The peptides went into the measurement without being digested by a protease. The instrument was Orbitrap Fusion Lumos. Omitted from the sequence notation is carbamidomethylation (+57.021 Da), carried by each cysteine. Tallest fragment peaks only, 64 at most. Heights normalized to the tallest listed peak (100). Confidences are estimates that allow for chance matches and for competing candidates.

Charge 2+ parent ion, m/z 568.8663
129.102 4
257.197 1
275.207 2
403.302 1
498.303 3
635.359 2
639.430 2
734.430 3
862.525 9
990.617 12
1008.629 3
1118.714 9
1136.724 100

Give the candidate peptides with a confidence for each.
RLIDHVKKK
How sure: 0.99

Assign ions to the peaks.
y(1)-H2O (129.102), y(2)-H2O (257.197), y(2) (275.207), y(3) (403.302), b(4) (498.303), b(5) (635.359), y(5) (639.430), b(6) (734.430), b(7) (862.525), b(8) (990.617), parent (1136.724)

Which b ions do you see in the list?
b4, b5, b6, b7 and b8.

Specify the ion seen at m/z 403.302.
m/z 403.302 is assigned as y(3), that is, the last 3 residues (KKK), charge 1+.